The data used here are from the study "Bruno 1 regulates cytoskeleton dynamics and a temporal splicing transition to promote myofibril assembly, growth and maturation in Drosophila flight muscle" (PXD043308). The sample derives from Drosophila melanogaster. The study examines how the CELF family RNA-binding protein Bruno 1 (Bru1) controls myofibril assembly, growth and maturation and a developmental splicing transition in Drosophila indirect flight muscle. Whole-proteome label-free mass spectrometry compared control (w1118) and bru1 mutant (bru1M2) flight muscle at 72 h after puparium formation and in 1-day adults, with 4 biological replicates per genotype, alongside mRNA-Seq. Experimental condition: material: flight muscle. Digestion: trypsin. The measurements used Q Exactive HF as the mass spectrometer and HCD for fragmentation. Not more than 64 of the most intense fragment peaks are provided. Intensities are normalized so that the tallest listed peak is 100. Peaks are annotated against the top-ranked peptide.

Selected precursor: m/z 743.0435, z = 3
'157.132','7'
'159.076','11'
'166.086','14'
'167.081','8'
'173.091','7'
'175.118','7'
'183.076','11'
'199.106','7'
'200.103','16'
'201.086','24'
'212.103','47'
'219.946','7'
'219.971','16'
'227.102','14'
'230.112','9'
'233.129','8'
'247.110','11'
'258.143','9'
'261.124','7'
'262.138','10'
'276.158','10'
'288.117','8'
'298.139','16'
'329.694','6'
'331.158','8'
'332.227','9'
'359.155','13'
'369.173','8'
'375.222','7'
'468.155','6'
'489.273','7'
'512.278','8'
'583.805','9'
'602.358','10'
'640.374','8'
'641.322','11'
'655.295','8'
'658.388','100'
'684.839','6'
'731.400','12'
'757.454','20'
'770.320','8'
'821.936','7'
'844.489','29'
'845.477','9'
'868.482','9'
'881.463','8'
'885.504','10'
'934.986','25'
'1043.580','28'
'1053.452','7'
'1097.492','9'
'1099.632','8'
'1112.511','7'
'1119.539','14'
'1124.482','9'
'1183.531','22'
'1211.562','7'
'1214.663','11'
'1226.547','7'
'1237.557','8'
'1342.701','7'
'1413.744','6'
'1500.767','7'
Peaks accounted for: b(2) 159.076; b(3)-H2O 212.103; b(3) 230.112; SAE internal 288.117; AEP internal 298.139; y(5)++ 329.694; a(4) 331.158; y(2) 332.227; b(4) 359.155; PEAA internal 369.173; PTQK[+57.0215] internal 512.278; y(5)-H2O 640.374; y(5) 658.388; y(6) 757.454; y(15)++ 821.936; y(7)-NH3 868.482; y(7) 885.504; y(17)++ 934.986; y(9) 1099.632; y(10) 1214.663; y(11) 1342.701; y(12) 1413.744; y(13) 1500.767
What it could be:
  ASAEPEAASAQDTLQVPTQK[+57.0215]K	moderate
  ASAEPEAASAQDTLQVPTQKK[+57.0215]	very weak
The fragments leave the site open.